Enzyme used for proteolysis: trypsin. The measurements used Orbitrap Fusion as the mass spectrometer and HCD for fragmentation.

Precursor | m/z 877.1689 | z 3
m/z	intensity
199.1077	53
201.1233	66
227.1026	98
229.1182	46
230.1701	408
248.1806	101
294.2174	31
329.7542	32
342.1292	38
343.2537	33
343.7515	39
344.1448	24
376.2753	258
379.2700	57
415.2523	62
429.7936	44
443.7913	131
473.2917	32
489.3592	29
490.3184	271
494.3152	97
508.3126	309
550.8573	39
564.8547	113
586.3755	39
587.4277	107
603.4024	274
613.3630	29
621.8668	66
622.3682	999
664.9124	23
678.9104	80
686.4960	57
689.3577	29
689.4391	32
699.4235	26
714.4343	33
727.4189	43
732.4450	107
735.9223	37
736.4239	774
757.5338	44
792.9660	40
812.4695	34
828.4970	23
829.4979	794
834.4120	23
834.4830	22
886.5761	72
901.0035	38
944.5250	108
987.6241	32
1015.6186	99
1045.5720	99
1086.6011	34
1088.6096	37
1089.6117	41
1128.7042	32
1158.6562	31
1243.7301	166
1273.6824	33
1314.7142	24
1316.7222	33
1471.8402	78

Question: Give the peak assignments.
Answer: 376.28 y1 +K[+229.1629], 490.32 y2 +N, 603.40 y3 +L, 732.45 y4 +E, 829.50 y5 +P, 415.25 y5²⁺, 944.53 y6 +D, 1045.57 y7 +T, 1158.66 y8 +L, 1273.68 y9 +D, 587.43 b1 +[+229.1629]-K[+229.1629], 294.22 b1²⁺, 686.50 b2 +V, 343.75 b2²⁺, 757.53 b3 +A, 379.27 b3²⁺, 886.58 b4 +E, 443.79 b4²⁺, 1015.62 b5 +E, 508.31 b5²⁺, 1128.70 b6 +L, 564.85 b6²⁺, 1243.73 b7 +D, 622.37 b7²⁺, 678.91 b8²⁺ +I, 1471.84 b9 +D, 736.42 b9²⁺, 792.97 b10²⁺ +L, 901.00 b12²⁺ +TD, 473.29 y2-NH3, 586.38 y3-NH3, 714.43 y4-H2O, 812.47 y5-NH3, 613.36 b7-H2O²⁺, 727.42 b9-H2O²⁺, 834.48 b11-H2O²⁺, 987.62 a5, 199.11 int(PE-CO), 201.12 int(LD-CO), 227.10 int(PE), 229.12 int(LD), 342.13 int(DPE), 344.14 int(DID), 230.17 intact tag

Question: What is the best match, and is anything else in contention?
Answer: [+229.1629]-K[+229.1629]VAEELDIDLTDPELNK[+229.1629]
Posterior probability: 0.99
Other candidates: n/a

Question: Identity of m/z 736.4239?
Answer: The ion observed at m/z 736.4239 is b9²⁺. It represents the first 9 residues (KVAEELDID), charge 2+.

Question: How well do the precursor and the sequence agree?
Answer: The m/z should be 877.1683 in theory, so the error is +0.7 ppm.

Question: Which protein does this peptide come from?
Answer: Igloo, isoform A (igl, Q7JPS2), residues 203 to 219.

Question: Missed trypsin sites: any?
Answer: No cut occurred after K1, so the count is 1.